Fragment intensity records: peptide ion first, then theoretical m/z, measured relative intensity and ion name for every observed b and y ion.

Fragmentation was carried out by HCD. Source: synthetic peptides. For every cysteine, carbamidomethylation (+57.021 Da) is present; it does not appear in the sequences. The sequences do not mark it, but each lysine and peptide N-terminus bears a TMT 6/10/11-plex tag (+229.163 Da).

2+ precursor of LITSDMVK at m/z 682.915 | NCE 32
(343.254,100.0) b1+;(376.276,66.7) y1+;(456.338,66.7) b2+;(475.344,20.0) y2+;(557.386,26.7) b3+;(606.385,80.0) y3+;(644.418,13.3) b4+;(721.412,13.3) y4+
(759.445,80.0) b5+;(808.444,26.7) y5+;(890.485,26.7) b6+;(909.491,66.7) y6+;(989.554,26.7) b7+;(1022.575,60.0) y7+

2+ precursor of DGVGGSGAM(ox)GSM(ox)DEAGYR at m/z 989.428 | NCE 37
(175.119,31.0) y1+;(338.182,6.0) y2+;(345.197,67.0) b1+;(395.204,12.0) y3+;(402.219,38.0) b2+;(466.241,54.0) y4+;(501.287,51.0) b3+;(558.308,22.0) b4+
(595.283,100.0) y5+;(615.330,16.0) b5+;(702.362,17.0) b6+;(710.310,11.0) y6+;(759.383,19.0) b7+;(830.421,32.0) b8+;(857.346,3.0) y7+;(977.456,5.0) b9+
(1001.399,3.0) y9+

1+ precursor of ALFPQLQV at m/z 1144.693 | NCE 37
(246.145,1.0) y2+;(301.207,66.0) b1+;(359.229,2.0) y3+;(414.291,100.0) b2+;(561.360,56.0) b3+;(584.340,4.0) y5+;(658.413,3.0) b4+;(786.471,14.0) b5+
(899.555,3.0) b6+